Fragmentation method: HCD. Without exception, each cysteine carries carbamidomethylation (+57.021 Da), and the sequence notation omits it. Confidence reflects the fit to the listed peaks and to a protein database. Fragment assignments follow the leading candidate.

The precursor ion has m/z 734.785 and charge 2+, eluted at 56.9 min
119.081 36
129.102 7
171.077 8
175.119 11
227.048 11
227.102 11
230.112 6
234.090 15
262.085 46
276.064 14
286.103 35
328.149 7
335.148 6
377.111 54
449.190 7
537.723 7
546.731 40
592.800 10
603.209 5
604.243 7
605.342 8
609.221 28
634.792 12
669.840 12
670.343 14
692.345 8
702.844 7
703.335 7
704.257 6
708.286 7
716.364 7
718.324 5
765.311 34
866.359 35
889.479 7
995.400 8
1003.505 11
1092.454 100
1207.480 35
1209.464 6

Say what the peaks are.
y1 +R 175.119 | y2 +C 335.148 | y3 +N 449.190 | y4 +C 609.221 | y5 +V 708.286 | y6 +G 765.311 | y7 +T 866.359 | y8 +E 995.400 | y9 +P 1092.454 | y9++ 546.731 | y10 +D 1207.480 | y10++ 604.243 | b2 +TC 262.085 | b3 +D 377.111 | b5 +PE 603.209 | b6 +T 704.257 | y9-H2O++ 537.723 | a2 234.090 | PE internal 227.102 | CD internal 276.064 | PET internal 328.149

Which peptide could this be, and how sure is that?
{"TCDPETGVCNCR": 0.99}